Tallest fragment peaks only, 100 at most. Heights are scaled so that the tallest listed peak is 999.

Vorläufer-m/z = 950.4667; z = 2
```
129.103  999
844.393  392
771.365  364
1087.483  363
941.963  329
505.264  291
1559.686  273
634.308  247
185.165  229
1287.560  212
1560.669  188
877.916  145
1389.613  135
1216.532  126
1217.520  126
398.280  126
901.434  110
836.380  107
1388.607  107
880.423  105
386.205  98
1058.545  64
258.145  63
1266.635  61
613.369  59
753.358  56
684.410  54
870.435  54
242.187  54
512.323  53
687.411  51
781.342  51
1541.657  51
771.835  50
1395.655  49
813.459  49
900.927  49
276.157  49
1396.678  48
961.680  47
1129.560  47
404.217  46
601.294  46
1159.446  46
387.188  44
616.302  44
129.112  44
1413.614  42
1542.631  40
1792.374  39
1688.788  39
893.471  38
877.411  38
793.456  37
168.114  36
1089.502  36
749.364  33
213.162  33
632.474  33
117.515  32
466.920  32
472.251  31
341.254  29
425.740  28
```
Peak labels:
276.157 → y2
404.217 → y3
505.264 → y4
634.308 → y5
771.365 → y6
870.435 → y7
1087.483 → y9
1216.532 → y10
1287.560 → y11
1388.607 → y12
1559.686 → y14
844.393 → y15++
900.927 → y16++
213.162 → b2
341.254 → b3
398.280 → b4
512.323 → b5
613.369 → b6
684.410 → b7
813.459 → b8
1129.560 → b11
1266.635 → b12
1395.655 → b13
877.411 → b16++
129.103 → y1-H2O
258.145 → y2-H2O
386.205 → y3-H2O
387.188 → y3-NH3
616.302 → y5-H2O
753.358 → y6-H2O
1541.657 → y14-H2O
1542.631 → y14-NH3
771.835 → y14-NH3++
185.165 → a2
941.963 → prec-NH3++
242.187 → internal-LK
1389.613 → y12 M+1
Proposed peptide: VLKGNTAEGC(cam)VHETQEK (0.99)
Modified residues: carbamidomethylation on C10
Chemical formula: C78H130N24O29S
Error: +1.7 ppm
Cleavages seen: 15 of 16
Species: Homo sapiens
Measured neutral mass: 1898.919 Da

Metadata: Sample organism: Homo sapiens. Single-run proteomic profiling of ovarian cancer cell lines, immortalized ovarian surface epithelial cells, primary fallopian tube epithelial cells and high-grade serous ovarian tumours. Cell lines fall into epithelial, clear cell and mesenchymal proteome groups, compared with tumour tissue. Experimental condition: material: cell line; strain: PEO1. Digestion: trypsin. The peptide ions were fragmented by HCD.